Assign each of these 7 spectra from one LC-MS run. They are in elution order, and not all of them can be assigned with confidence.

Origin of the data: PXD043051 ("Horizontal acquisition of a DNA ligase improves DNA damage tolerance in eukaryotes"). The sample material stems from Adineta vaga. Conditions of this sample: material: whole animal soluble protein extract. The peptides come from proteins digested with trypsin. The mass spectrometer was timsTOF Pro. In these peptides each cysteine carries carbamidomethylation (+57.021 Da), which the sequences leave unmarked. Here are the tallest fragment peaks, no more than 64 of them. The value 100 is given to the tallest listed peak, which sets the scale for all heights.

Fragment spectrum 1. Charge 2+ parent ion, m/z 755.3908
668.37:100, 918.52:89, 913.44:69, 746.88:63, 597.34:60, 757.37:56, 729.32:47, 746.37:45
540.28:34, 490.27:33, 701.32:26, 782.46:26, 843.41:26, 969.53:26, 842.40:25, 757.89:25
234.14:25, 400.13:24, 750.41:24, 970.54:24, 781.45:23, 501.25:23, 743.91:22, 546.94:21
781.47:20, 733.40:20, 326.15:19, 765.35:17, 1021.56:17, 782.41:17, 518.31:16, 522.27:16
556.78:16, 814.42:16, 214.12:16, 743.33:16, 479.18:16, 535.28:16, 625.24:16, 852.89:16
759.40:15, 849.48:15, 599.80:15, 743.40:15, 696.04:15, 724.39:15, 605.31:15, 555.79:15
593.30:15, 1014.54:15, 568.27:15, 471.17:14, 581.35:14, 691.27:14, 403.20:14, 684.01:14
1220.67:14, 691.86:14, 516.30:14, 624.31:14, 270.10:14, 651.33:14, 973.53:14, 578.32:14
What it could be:
- FDSEIHIAPPDLR: 90%
PTMs: none; Share of listed intensity explained: 39%; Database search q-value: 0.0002
Ion assignments:
668.37:100 <y6>, 918.52:89 <y8>, 913.44:69 <b8>, 746.88:63 <p-NH3(2+)>, 597.34:60 <y5>, 757.37:56 <unknown>, 729.32:47 <b6>, 746.37:45 <p-H2O(2+)>
540.28:34 <unknown>, 490.27:33 <unknown>, 701.32:26 <a6>, 782.46:26 <unknown>, 843.41:26 <b7 isotope>, 969.53:26 <unknown>, 842.40:25 <b7>, 757.89:25 <unknown>
234.14:25 <unknown>, 400.13:24 <unknown>, 750.41:24 <unknown>, 970.54:24 <unknown>, 781.45:23 <y7>, 501.25:23 <unknown>, 743.91:22 <unknown>, 546.94:21 <unknown>
781.47:20 <unknown>, 733.40:20 <unknown>, 326.15:19 <unknown>, 765.35:17 <unknown>, 1021.56:17 <unknown>, 782.41:17 <unknown>, 518.31:16 <unknown>, 522.27:16 <unknown>
556.78:16 <unknown>, 814.42:16 <unknown>, 214.12:16 <unknown>, 743.33:16 <unknown>, 479.18:16 <b4>, 535.28:16 <unknown>, 625.24:16 <unknown>, 852.89:16 <unknown>
759.40:15 <unknown>, 849.48:15 <unknown>, 599.80:15 <unknown>, 743.40:15 <unknown>, 696.04:15 <unknown>, 724.39:15 <unknown>, 605.31:15 <unknown>, 555.79:15 <unknown>
593.30:15 <unknown>, 1014.54:15 <unknown>, 568.27:15 <unknown>, 471.17:14 <unknown>, 581.35:14 <unknown>, 691.27:14 <unknown>, 403.20:14 <unknown>, 684.01:14 <unknown>
1220.67:14 <unknown>, 691.86:14 <unknown>, 516.30:14 <y9(2+)>, 624.31:14 <unknown>, 270.10:14 <unknown>, 651.33:14 <unknown>, 973.53:14 <unknown>, 578.32:14 <unknown>

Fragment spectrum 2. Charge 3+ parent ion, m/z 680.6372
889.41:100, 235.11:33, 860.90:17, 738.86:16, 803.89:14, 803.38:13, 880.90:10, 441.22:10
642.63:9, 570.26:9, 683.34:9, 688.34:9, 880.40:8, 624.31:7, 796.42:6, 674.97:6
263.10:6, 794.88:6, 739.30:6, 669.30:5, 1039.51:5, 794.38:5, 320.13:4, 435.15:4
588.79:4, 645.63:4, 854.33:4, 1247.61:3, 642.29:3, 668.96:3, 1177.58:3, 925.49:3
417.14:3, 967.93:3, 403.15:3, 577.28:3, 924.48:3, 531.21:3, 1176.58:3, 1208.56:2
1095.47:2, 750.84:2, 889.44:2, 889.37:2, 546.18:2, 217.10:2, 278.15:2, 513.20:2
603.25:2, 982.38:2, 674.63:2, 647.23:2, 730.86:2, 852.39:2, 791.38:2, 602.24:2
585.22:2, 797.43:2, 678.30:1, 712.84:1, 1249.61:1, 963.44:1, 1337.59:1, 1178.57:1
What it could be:
- DFGDETQAHDQLLEYMK: 99%
PTMs: none; Share of listed intensity explained: 78%; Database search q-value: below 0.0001
Ion assignments:
889.41:100 <y15(2+)>, 235.11:33 <a2>, 860.90:17 <y14(2+)>, 738.86:16 <y12(2+)>, 803.89:14 <y13(2+) isotope>, 803.38:13 <y13(2+)>, 880.90:10 <y15-H2O(2+) isotope>, 441.22:10 <y3>
642.63:9 <unknown>, 570.26:9 <y4>, 683.34:9 <y5>, 688.34:9 <y11(2+)>, 880.40:8 <y15-H2O(2+)>, 624.31:7 <y10(2+)>, 796.42:6 <unknown>, 674.97:6 <unknown>
263.10:6 <b2>, 794.88:6 <y13-H2O(2+) isotope>, 739.30:6 <unknown>, 669.30:5 <unknown>, 1039.51:5 <y8>, 794.38:5 <y13-H2O(2+)>, 320.13:4 <b3>, 435.15:4 <b4>
588.79:4 <y9(2+)>, 645.63:4 <unknown>, 854.33:4 <unknown>, 1247.61:3 <y10>, 642.29:3 <y16(3+)>, 668.96:3 <unknown>, 1177.58:3 <y9 isotope>, 925.49:3 <y7 isotope>
417.14:3 <b4-H2O>, 967.93:3 <unknown>, 403.15:3 <internal GDET>, 577.28:3 <unknown>, 924.48:3 <y7>, 531.21:3 <unknown>, 1176.58:3 <y9>, 1208.56:2 <unknown>
1095.47:2 <unknown>, 750.84:2 <unknown>, 889.44:2 <unknown>, 889.37:2 <unknown>, 546.18:2 <b5-H2O>, 217.10:2 <unknown>, 278.15:2 <y2>, 513.20:2 <unknown>
603.25:2 <unknown>, 982.38:2 <unknown>, 674.63:2 <p-H2O(3+)>, 647.23:2 <b6-H2O>, 730.86:2 <unknown>, 852.39:2 <unknown>, 791.38:2 <unknown>, 602.24:2 <unknown>
585.22:2 <unknown>, 797.43:2 <unknown>, 678.30:1 <unknown>, 712.84:1 <unknown>, 1249.61:1 <unknown>, 963.44:1 <unknown>, 1337.59:1 <unknown>, 1178.57:1 <unknown>

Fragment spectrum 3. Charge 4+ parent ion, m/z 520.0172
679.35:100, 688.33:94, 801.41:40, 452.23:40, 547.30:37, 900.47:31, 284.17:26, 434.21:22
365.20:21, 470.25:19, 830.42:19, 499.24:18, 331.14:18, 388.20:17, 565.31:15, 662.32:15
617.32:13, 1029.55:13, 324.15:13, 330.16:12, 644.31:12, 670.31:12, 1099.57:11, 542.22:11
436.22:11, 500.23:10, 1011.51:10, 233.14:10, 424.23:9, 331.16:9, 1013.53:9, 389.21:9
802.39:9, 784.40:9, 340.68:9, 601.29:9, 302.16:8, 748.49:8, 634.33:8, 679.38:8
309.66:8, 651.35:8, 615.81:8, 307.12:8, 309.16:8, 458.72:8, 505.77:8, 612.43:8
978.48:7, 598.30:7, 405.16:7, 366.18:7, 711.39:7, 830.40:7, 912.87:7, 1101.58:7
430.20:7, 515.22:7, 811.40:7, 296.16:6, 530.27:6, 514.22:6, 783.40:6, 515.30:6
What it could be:
- NLHSINPAMAQVLSMWHK: 99%
PTMs: none; Share of listed intensity explained: 70%; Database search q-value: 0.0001
Ion assignments:
679.35:100 <b6>, 688.33:94 <y5>, 801.41:40 <y6>, 452.23:40 <b4>, 547.30:37 <b5-H2O>, 900.47:31 <y7>, 284.17:26 <y2>, 434.21:22 <b4-H2O>
365.20:21 <b3>, 470.25:19 <y3>, 830.42:19 <b8-NH3>, 499.24:18 <internal PAMAQ>, 331.14:18 <internal MAQ>, 388.20:17 <unknown>, 565.31:15 <b5>, 662.32:15 <b6-NH3>
617.32:13 <y16(3+)>, 1029.55:13 <unknown>, 324.15:13 <internal WH>, 330.16:12 <unknown>, 644.31:12 <b17(3+)>, 670.31:12 <y5-H2O>, 1099.57:11 <y9>, 542.22:11 <internal SMWH>
436.22:11 <unknown>, 500.23:10 <unknown>, 1011.51:10 <y8-NH3>, 233.14:10 <unknown>, 424.23:9 <b8(2+)>, 331.16:9 <unknown>, 1013.53:9 <unknown>, 389.21:9 <unknown>
802.39:9 <unknown>, 784.40:9 <unknown>, 340.68:9 <unknown>, 601.29:9 <y4>, 302.16:8 <unknown>, 748.49:8 <unknown>, 634.33:8 <unknown>, 679.38:8 <unknown>
309.66:8 <unknown>, 651.35:8 <unknown>, 615.81:8 <y10(2+)>, 307.12:8 <unknown>, 309.16:8 <unknown>, 458.72:8 <unknown>, 505.77:8 <y8-H2O(2+)>, 612.43:8 <unknown>
978.48:7 <b9>, 598.30:7 <internal PAMAQV>, 405.16:7 <internal SMW>, 366.18:7 <unknown>, 711.39:7 <unknown>, 830.40:7 <unknown>, 912.87:7 <unknown>, 1101.58:7 <unknown>
430.20:7 <unknown>, 515.22:7 <unknown>, 811.40:7 <unknown>, 296.16:6 <unknown>, 530.27:6 <unknown>, 514.22:6 <unknown>, 783.40:6 <y6-H2O>, 515.30:6 <unknown>

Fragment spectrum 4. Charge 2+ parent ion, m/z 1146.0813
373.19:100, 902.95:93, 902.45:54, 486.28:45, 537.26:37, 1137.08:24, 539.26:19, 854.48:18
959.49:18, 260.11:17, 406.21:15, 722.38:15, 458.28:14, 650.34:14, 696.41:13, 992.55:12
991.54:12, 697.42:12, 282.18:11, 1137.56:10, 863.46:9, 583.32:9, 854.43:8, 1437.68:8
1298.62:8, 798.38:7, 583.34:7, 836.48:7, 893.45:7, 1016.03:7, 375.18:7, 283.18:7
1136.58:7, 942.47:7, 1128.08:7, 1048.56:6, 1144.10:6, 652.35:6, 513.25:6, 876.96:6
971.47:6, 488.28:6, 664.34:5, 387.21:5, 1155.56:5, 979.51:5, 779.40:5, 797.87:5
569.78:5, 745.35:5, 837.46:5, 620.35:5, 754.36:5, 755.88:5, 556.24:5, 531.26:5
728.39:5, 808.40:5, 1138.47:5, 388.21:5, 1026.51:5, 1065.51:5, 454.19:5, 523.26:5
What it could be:
- ICLIPTSAHGTNFASAIMAGMK: 90%
PTMs: only the fixed ones; Share of listed intensity explained: 16%; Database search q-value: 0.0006
Ion assignments:
373.19:100 <unknown>, 902.95:93 <unknown>, 902.45:54 <unknown>, 486.28:45 <unknown>, 537.26:37 <y5>, 1137.08:24 <p-H2O(2+)>, 539.26:19 <unknown>, 854.48:18 <unknown>
959.49:18 <unknown>, 260.11:17 <unknown>, 406.21:15 <y4>, 722.38:15 <unknown>, 458.28:14 <unknown>, 650.34:14 <y6>, 696.41:13 <unknown>, 992.55:12 <unknown>
991.54:12 <unknown>, 697.42:12 <unknown>, 282.18:11 <unknown>, 1137.56:10 <p-NH3(2+)>, 863.46:9 <unknown>, 583.32:9 <unknown>, 854.43:8 <unknown>, 1437.68:8 <unknown>
1298.62:8 <y13>, 798.38:7 <unknown>, 583.34:7 <unknown>, 836.48:7 <unknown>, 893.45:7 <unknown>, 1016.03:7 <unknown>, 375.18:7 <unknown>, 283.18:7 <unknown>
1136.58:7 <unknown>, 942.47:7 <unknown>, 1128.08:7 <unknown>, 1048.56:6 <unknown>, 1144.10:6 <unknown>, 652.35:6 <unknown>, 513.25:6 <unknown>, 876.96:6 <unknown>
971.47:6 <unknown>, 488.28:6 <unknown>, 664.34:5 <unknown>, 387.21:5 <b3>, 1155.56:5 <unknown>, 979.51:5 <unknown>, 779.40:5 <unknown>, 797.87:5 <unknown>
569.78:5 <unknown>, 745.35:5 <y15-NH3(2+)>, 837.46:5 <unknown>, 620.35:5 <unknown>, 754.36:5 <unknown>, 755.88:5 <unknown>, 556.24:5 <unknown>, 531.26:5 <unknown>
728.39:5 <unknown>, 808.40:5 <y8>, 1138.47:5 <unknown>, 388.21:5 <unknown>, 1026.51:5 <y10>, 1065.51:5 <unknown>, 454.19:5 <unknown>, 523.26:5 <unknown>

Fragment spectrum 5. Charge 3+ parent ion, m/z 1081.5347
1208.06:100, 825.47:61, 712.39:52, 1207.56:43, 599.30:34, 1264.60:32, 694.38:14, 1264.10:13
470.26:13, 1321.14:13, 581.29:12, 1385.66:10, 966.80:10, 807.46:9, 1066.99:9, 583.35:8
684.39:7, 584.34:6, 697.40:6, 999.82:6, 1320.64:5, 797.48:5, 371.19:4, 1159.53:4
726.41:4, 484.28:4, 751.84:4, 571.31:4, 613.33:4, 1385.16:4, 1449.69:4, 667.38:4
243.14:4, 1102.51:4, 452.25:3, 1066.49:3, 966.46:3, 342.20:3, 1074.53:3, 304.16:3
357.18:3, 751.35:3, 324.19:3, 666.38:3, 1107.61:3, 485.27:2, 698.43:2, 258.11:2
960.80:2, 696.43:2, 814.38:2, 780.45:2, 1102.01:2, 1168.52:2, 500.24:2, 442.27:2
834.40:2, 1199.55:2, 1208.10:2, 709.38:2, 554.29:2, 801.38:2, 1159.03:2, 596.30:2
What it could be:
- ELVREVLPNASESAFVWFGNYSAEKDER: 90%
PTMs: none; Share of listed intensity explained: 5%; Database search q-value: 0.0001
Ion assignments:
1208.06:100 <unknown>, 825.47:61 <unknown>, 712.39:52 <unknown>, 1207.56:43 <unknown>, 599.30:34 <unknown>, 1264.60:32 <unknown>, 694.38:14 <unknown>, 1264.10:13 <unknown>
470.26:13 <unknown>, 1321.14:13 <unknown>, 581.29:12 <unknown>, 1385.66:10 <unknown>, 966.80:10 <unknown>, 807.46:9 <unknown>, 1066.99:9 <unknown>, 583.35:8 <unknown>
684.39:7 <unknown>, 584.34:6 <unknown>, 697.40:6 <unknown>, 999.82:6 <unknown>, 1320.64:5 <unknown>, 797.48:5 <unknown>, 371.19:4 <unknown>, 1159.53:4 <unknown>
726.41:4 <b6>, 484.28:4 <unknown>, 751.84:4 <y12(2+) isotope>, 571.31:4 <unknown>, 613.33:4 <unknown>, 1385.16:4 <unknown>, 1449.69:4 <unknown>, 667.38:4 <unknown>
243.14:4 <b2>, 1102.51:4 <unknown>, 452.25:3 <unknown>, 1066.49:3 <unknown>, 966.46:3 <unknown>, 342.20:3 <b3>, 1074.53:3 <unknown>, 304.16:3 <y2>
357.18:3 <unknown>, 751.35:3 <y12(2+)>, 324.19:3 <b3-H2O>, 666.38:3 <unknown>, 1107.61:3 <unknown>, 485.27:2 <unknown>, 698.43:2 <unknown>, 258.11:2 <unknown>
960.80:2 <unknown>, 696.43:2 <unknown>, 814.38:2 <unknown>, 780.45:2 <unknown>, 1102.01:2 <unknown>, 1168.52:2 <y10>, 500.24:2 <unknown>, 442.27:2 <unknown>
834.40:2 <y7>, 1199.55:2 <unknown>, 1208.10:2 <unknown>, 709.38:2 <b6-NH3>, 554.29:2 <unknown>, 801.38:2 <unknown>, 1159.03:2 <unknown>, 596.30:2 <unknown>

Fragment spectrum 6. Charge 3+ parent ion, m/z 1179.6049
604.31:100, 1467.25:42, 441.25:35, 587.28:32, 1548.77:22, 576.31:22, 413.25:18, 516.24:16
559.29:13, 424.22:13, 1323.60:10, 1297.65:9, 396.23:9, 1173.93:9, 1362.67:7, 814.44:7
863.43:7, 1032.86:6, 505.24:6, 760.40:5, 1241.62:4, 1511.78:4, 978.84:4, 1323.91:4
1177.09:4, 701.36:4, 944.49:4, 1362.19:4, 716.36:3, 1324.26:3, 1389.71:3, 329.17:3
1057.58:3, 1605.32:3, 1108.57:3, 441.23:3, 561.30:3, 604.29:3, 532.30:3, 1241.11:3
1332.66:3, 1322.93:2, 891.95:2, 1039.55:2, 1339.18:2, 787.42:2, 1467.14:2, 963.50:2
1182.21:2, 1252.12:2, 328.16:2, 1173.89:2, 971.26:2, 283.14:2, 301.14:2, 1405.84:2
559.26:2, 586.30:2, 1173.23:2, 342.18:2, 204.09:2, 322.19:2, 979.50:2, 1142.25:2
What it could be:
- GGINIYPVEIENTLIEHPSVAEAQVFSIPDER: 60%
Ion assignments:
604.31:100 <unknown>, 1467.25:42 <unknown>, 441.25:35 <unknown>, 587.28:32 <unknown>, 1548.77:22 <unknown>, 576.31:22 <unknown>, 413.25:18 <unknown>, 516.24:16 <y4>
559.29:13 <unknown>, 424.22:13 <unknown>, 1323.60:10 <unknown>, 1297.65:9 <y23(2+)>, 396.23:9 <unknown>, 1173.93:9 <p-NH3(3+)>, 1362.67:7 <unknown>, 814.44:7 <b8>
863.43:7 <y7>, 1032.86:6 <unknown>, 505.24:6 <unknown>, 760.40:5 <unknown>, 1241.62:4 <y22(2+) isotope>, 1511.78:4 <unknown>, 978.84:4 <unknown>, 1323.91:4 <unknown>
1177.09:4 <unknown>, 701.36:4 <unknown>, 944.49:4 <y8-H2O>, 1362.19:4 <y24(2+)>, 716.36:3 <y6>, 1324.26:3 <unknown>, 1389.71:3 <unknown>, 329.17:3 <unknown>
1057.58:3 <unknown>, 1605.32:3 <unknown>, 1108.57:3 <unknown>, 441.23:3 <unknown>, 561.30:3 <unknown>, 604.29:3 <unknown>, 532.30:3 <unknown>, 1241.11:3 <y22(2+)>
1332.66:3 <unknown>, 1322.93:2 <unknown>, 891.95:2 <unknown>, 1039.55:2 <b10-NH3>, 1339.18:2 <unknown>, 787.42:2 <unknown>, 1467.14:2 <unknown>, 963.50:2 <unknown>
1182.21:2 <unknown>, 1252.12:2 <unknown>, 328.16:2 <unknown>, 1173.89:2 <unknown>, 971.26:2 <unknown>, 283.14:2 <unknown>, 301.14:2 <unknown>, 1405.84:2 <unknown>
559.26:2 <unknown>, 586.30:2 <unknown>, 1173.23:2 <unknown>, 342.18:2 <b4>, 204.09:2 <unknown>, 322.19:2 <unknown>, 979.50:2 <unknown>, 1142.25:2 <unknown>

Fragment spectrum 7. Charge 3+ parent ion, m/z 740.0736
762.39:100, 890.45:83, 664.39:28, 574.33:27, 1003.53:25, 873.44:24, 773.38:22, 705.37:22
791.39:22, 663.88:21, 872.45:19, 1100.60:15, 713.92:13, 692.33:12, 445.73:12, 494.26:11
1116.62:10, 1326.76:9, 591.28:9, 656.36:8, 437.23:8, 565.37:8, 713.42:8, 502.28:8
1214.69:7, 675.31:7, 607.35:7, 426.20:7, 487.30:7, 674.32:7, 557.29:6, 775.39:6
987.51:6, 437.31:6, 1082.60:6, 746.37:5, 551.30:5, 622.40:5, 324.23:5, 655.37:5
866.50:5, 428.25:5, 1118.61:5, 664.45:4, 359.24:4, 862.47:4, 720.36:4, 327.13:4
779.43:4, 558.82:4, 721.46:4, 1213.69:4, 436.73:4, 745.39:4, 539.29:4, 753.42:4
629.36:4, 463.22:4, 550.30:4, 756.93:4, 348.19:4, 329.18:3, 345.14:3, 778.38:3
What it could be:
- AYLDQTVVPILLQAM[Oxidation]SQLAK: 99%
PTMs: oxidation on M15; Share of listed intensity explained: 48%; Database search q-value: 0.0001
Ion assignments:
762.39:100 <unknown>, 890.45:83 <b8>, 664.39:28 <unknown>, 574.33:27 <unknown>, 1003.53:25 <unknown>, 873.44:24 <b8-NH3>, 773.38:22 <b7-H2O>, 705.37:22 <unknown>
791.39:22 <b7>, 663.88:21 <unknown>, 872.45:19 <b8-H2O>, 1100.60:15 <b10>, 713.92:13 <unknown>, 692.33:12 <b6>, 445.73:12 <unknown>, 494.26:11 <y9-H2O(2+)>
1116.62:10 <unknown>, 1326.76:9 <b12>, 591.28:9 <b5>, 656.36:8 <y12-NH3(2+)>, 437.23:8 <unknown>, 565.37:8 <internal PILLQ>, 713.42:8 <unknown>, 502.28:8 <unknown>
1214.69:7 <y11-NH3>, 675.31:7 <b6-NH3>, 607.35:7 <y11-H2O(2+)>, 426.20:7 <unknown>, 487.30:7 <unknown>, 674.32:7 <b6-H2O>, 557.29:6 <unknown>, 775.39:6 <unknown>
987.51:6 <b9>, 437.31:6 <internal PILL>, 1082.60:6 <b10-H2O>, 746.37:5 <y7-H2O>, 551.30:5 <y10-NH3(2+)>, 622.40:5 <unknown>, 324.23:5 <internal PIL>, 655.37:5 <unknown>
866.50:5 <unknown>, 428.25:5 <internal QTVV>, 1118.61:5 <y10>, 664.45:4 <unknown>, 359.24:4 <unknown>, 862.47:4 <a8>, 720.36:4 <unknown>, 327.13:4 <internal DQT-H2O>
779.43:4 <unknown>, 558.82:4 <unknown>, 721.46:4 <unknown>, 1213.69:4 <b11>, 436.73:4 <unknown>, 745.39:4 <unknown>, 539.29:4 <unknown>, 753.42:4 <unknown>
629.36:4 <y6-CH4SO>, 463.22:4 <b4>, 550.30:4 <unknown>, 756.93:4 <unknown>, 348.19:4 <b3>, 329.18:3 <internal QTV>, 345.14:3 <internal DQT>, 778.38:3 <unknown>